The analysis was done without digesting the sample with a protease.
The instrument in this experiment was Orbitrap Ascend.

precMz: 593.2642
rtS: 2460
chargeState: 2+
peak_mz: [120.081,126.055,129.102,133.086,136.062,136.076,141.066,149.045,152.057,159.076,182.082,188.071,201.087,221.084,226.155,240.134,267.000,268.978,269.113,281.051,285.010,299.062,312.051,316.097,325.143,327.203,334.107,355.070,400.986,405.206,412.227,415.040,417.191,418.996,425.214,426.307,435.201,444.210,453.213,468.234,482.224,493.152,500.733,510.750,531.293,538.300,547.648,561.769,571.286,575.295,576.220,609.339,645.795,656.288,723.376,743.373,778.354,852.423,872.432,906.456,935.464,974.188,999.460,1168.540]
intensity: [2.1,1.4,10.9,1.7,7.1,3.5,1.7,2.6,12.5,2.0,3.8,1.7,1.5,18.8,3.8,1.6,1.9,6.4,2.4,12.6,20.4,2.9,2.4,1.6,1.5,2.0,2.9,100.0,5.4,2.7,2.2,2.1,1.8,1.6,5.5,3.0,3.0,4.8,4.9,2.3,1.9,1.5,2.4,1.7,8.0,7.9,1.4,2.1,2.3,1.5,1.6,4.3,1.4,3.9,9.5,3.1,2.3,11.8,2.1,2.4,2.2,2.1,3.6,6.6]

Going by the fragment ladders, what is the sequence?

Precursor (2+) at m/z 593.2642: neutral mass 1184.514 Da.

The y ladder begins at 19.018 (water plus a proton) and is read from the C-terminus:
y1 182.082: +163.064 = Y
y2 269.113: +87.031 = S
y3 425.214: +156.101 = R
y4 538.300: +113.086 = L/I
y5 609.339: +71.039 = A
y6 723.376: +114.037 = N
y7 852.423: +129.047 = E
y8 999.460: +147.037 = M(+15.99)
What remains between the final y ion and the whole peptide (MH+)? 186.06 = a gap that could be W, or A + D, or E + G

Sequence with mass gaps: (186.06 Da)M(ox)ENALRSY. L is written for L/I.

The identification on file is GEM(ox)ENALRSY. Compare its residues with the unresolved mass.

Gap 186.06 -> GE (186.064)
Total: 1184.513 Da calculated, 1184.514 Da from the precursor.

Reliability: 0.99
Fragment assignments:
182.082 y1
269.113 y2
425.214 y3
538.300 y4
609.339 y5
723.376 y6
852.423 y7
999.460 y8
334.107 b3
935.464 y8-CH4SO
316.097 b3-H2O
159.076 a2
136.076 immonium Y
Probably mixed in: GEKEPDPKTW [z=2] - b4 444.210, y4 531.293, b6 656.288, y6 743.373